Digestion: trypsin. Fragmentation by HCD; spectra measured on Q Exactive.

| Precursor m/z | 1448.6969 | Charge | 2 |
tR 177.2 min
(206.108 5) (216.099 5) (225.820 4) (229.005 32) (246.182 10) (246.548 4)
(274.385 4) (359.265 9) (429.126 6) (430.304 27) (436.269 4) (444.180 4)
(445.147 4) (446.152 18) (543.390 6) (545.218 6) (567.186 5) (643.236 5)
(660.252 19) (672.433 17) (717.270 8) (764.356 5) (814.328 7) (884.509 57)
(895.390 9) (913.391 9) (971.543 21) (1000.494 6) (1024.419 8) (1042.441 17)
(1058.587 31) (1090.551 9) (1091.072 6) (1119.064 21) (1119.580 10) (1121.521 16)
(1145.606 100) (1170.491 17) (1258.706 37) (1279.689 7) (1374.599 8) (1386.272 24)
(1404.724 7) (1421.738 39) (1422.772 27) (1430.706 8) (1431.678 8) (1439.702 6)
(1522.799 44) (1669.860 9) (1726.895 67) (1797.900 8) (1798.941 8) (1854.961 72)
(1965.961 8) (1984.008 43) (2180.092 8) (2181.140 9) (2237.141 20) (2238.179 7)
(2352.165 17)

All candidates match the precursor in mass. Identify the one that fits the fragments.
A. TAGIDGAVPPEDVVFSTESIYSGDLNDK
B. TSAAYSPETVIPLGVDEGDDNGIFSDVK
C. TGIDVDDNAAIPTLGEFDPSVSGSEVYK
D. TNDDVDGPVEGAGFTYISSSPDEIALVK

D, peptide TNDDVDGPVEGAGFTYISSSPDEIALVK. b and y ions matched in the spectrum: 0 for A, 1 for B, 0 for C and 32 for D.

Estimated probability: 99%
Matched peaks:
1145.61	y11
1854.96	y18
1726.90	y16
884.51	y8
1522.80	y14
1984.01	y19
1421.74	y13
1258.71	y12
1058.59	y10
430.30	y4
971.54	y9
1119.06	y22^2
2237.14	y22
660.25	b6
446.15	b4
2352.17	y23
1042.44	b10
1170.49	b12
672.43	y6
246.18	y2
895.39	b9-18
913.39	b9
1090.55	y21^2
359.27	y3
1669.86	y15
1965.96	y19-18
1024.42	b10-18
2180.09	y21
717.27	b7
1797.90	y17
1374.60	b14
814.33	b8
1404.72	y13-17
543.39	y5
429.13	b4-17
1439.70	prec-18^2
545.22	b5
216.10	b2